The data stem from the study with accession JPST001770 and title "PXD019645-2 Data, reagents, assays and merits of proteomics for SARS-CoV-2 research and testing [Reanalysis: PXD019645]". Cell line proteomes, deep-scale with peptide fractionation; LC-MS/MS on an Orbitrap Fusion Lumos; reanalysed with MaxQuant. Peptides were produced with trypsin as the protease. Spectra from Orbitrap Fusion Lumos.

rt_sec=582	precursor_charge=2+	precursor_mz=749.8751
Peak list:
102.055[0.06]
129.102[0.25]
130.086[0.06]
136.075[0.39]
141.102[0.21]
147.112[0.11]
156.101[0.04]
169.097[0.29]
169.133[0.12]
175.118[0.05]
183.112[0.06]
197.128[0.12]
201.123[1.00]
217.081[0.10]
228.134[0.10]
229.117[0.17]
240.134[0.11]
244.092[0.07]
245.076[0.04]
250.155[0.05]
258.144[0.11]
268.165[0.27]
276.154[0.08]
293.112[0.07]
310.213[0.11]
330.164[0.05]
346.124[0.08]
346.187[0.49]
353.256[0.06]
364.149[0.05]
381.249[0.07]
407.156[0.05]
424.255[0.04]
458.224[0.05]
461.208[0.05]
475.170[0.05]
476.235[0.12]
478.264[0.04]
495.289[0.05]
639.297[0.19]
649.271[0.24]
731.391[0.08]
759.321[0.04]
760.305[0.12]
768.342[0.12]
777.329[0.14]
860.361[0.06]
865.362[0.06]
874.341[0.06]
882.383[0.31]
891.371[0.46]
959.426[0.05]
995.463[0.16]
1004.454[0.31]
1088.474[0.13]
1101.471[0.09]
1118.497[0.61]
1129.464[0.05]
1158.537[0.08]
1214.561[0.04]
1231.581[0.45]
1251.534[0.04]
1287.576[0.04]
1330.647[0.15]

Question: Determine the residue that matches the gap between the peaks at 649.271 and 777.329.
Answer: They sit 128.058 apart, and that matches glutamine (Q) (residue mass 128.059).

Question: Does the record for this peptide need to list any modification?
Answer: No, none.

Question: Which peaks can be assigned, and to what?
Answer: a2 141.102, b2 169.097, internal-PV-CO 169.133, y1 175.118, internal-PV 197.128, internal-LN 228.134, b3-H2O 250.155, b3 268.165, internal-PVL 310.213, a4 353.256, b4 381.249, internal-PVLN 424.255, y4 461.208, b5-NH3 478.264, b5 495.289, y6 649.271, y7-H2O 759.321, y7-NH3 760.305, y7 777.329, y8-NH3 874.341, y8 891.371, y9 1004.454, y10-NH3 1101.471, y10 1118.497, y11-NH3 1214.561, y11 1231.581, y12 1330.647

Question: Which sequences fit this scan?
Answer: APVLNLNQGMDNGR (firm, 99%)